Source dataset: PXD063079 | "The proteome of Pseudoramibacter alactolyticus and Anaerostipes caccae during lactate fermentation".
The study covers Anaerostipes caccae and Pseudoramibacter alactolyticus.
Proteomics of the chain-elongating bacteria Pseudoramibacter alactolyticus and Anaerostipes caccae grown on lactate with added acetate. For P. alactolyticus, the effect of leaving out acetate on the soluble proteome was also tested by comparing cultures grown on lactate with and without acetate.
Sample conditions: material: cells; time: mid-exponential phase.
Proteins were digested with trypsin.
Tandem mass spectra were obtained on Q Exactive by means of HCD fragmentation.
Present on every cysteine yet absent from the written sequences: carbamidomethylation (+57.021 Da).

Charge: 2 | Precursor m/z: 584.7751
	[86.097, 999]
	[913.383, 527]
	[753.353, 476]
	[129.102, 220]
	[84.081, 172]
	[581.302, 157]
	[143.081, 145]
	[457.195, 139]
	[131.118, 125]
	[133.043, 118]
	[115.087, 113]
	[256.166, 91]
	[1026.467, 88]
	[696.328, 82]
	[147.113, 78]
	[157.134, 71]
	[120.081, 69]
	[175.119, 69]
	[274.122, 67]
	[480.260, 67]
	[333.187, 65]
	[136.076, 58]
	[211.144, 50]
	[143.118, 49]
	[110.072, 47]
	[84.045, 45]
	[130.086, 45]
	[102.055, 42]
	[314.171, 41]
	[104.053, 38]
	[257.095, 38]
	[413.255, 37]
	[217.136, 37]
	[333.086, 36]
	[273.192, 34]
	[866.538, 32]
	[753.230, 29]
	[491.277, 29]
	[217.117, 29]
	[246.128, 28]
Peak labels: 175.119 (y1), 333.187 (y3), 480.260 (y4), 581.302 (y5), 696.328 (y6), 753.353 (y7), 913.383 (y8), 457.195 (y8(2+)), 1026.467 (y9), 143.081 (b2), 256.166 (b3), 115.087 (a2), 246.128 (internal-LC-CO), 274.122 (internal-LC), 333.086 (internal-CGD), 86.097 (imm(L/I)), 120.081 (imm(F)), 133.043 (imm(C(cam)))
Candidates:
1) AALCGDTFSAR [0.99]
PTMs: only the fixed ones | Chemical formula: C48H77N15O17S | Monoisotopic mass: 1167.5343 Da | Precursor mass error: +1.2 ppm | Explained intensity: 71% | Bond coverage: 8 of 10 | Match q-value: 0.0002 | Order taken from the database: S9-A10